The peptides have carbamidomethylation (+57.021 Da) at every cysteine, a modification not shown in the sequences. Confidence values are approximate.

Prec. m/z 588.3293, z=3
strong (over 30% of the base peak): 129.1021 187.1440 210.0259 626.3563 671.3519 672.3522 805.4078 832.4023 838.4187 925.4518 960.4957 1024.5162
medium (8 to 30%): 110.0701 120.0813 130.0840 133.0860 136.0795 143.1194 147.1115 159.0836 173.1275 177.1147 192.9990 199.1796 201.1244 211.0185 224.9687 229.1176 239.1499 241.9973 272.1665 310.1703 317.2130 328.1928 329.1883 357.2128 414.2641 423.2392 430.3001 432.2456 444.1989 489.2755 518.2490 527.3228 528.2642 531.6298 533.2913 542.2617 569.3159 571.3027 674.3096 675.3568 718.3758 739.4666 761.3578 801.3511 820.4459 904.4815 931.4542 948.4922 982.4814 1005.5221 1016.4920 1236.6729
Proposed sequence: GLKDIVIVSPDHGGVTR
Certainty: 0.90
PTMs: none; Molecular formula: C77H131N23O24; Error: -4.3 ppm
Identified fragments:
ion	m/z
y9	925.4518
y10	1024.5162
y8	838.4187
y5	489.2755
a2	143.1194
b7	739.4666
y15³⁺	531.6298
imm H	110.0701
y12	1236.6729
b5	527.3228

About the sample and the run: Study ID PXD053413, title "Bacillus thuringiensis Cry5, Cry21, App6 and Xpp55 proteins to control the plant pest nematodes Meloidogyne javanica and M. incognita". Taxon: Bacillus thuringiensis. Cleaved with trypsin. Source instrument: TripleTOF 6600.